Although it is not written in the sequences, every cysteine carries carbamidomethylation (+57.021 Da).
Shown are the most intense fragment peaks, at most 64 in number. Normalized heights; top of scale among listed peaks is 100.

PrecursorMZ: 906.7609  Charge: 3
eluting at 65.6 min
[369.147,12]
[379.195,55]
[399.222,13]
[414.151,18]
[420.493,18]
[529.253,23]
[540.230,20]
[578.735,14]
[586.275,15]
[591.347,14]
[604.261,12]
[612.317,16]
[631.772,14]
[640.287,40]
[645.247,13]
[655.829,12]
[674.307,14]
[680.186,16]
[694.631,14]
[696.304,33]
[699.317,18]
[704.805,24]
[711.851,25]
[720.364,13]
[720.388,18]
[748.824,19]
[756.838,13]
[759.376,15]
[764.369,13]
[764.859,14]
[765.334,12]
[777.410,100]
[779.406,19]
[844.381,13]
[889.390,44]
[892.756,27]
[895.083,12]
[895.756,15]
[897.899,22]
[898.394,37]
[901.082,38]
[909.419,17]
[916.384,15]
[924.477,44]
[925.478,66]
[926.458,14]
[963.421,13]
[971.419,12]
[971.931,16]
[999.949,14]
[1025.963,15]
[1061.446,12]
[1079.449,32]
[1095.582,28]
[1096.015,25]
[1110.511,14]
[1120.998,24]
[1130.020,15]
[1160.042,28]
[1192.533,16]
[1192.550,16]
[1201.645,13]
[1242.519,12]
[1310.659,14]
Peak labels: 379.195 = y3, 591.347 = y5, 720.388 = y6, 777.410 = y7, 924.477 = y8, 1095.582 = y9, 612.317 = y10++, 1310.659 = y11, 655.829 = y11++, 720.364 = y12++, 529.253 = b5, 586.275 = b6, 916.384 = b10, 1079.449 = b11, 1192.550 = b12, 897.899 = b17++, 971.419 = b18++, 999.949 = b19++, 1120.998 = b21++, 711.851 = y12-NH3++, 898.394 = b10-H2O, 1061.446 = b11-H2O, 889.390 = b17-NH3++, 901.082 = precursor-NH3+++
Putative peptide: TGIEQGSDAGYLSESQK(carb)FGELVMTK (very likely, 90%)
PTMs: carbamylation on K17
Calculated monoisotopic mass: 2717.2854 Da
Precursor error: -9.0 ppm
Matched intensity: 47%
Observed mass: 2717.261 Da

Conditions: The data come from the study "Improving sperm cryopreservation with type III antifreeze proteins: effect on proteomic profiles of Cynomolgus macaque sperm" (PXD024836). Experimental condition: organism: Macaca fascicularis; material: sperm. Digestion protease: trypsin. Spectra were acquired on timsTOF Pro.